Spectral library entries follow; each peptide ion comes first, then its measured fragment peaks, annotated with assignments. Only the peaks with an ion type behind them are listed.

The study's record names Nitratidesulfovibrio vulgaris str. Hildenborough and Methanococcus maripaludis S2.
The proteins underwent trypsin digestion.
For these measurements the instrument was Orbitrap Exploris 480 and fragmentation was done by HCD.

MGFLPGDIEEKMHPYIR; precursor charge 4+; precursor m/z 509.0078
    104.053[42] M immonium
    110.072[13] H immonium
    120.081[37] F immonium
    136.076[39] Y immonium
    189.070[13] b2+
    336.139[21] b3+
    528.935[100] y13+++
    548.321[47] y4+
    601.807[16] y9++
    658.351[23] y10++
    685.381[20] y5+
    744.372[36] y12++
    792.899[74] y13++
    816.420[15] y6+
How sure: confident, 99%

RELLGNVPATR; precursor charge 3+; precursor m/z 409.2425
    169.098[4] internal-PA
    172.073[5] internal-GN
    175.120[17] y1+
    197.129[9] internal-VP
    222.633[21] y4++
    347.205[17] y3+
    399.238[11] b3+
    403.234[4] precursor-H2O+++
    427.231[6] y4-NH3+
    444.258[100] y4+
    494.310[4] b4-H2O+
    512.321[13] b4+
    569.343[18] b5+
    655.393[12] a6+
    683.386[73] b6+
How sure: confident, 99%

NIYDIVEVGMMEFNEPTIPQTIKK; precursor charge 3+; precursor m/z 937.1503
    129.103[6] y1-H2O+
    136.076[8] Y immonium
    200.140[100] a2+
    228.135[35] b2+
    275.210[5] y2+
    279.098[5] internal-YD
    328.189[4] internal-DIV
    391.202[9] b3+
    392.184[11] internal-IYD
    440.253[4] internal-TIPQ
    457.230[5] internal-DIVE
    489.202[4] b4-NH3+
    489.339[5] y4+
    506.227[18] b4+
    568.350[4] internal-PQTIK
    619.310[7] b5+
    714.454[71] y6+
    827.536[4] y7+
    932.472[9] y16++
    982.009[8] y17++
    1025.642[34] y9+
    1046.536[8] y18++
    1096.072[11] y19++
    1096.567[16] y19++ iso1
    1152.609[4] y20++
    1154.683[5] y10+
    1210.129[7] y21++
    1268.727[11] y11+
    1291.657[16] y22++
    1415.802[7] y12+
    1544.837[6] y13+
    1675.882[4] y14+
    1863.968[4] y16+
How sure: confident, 99%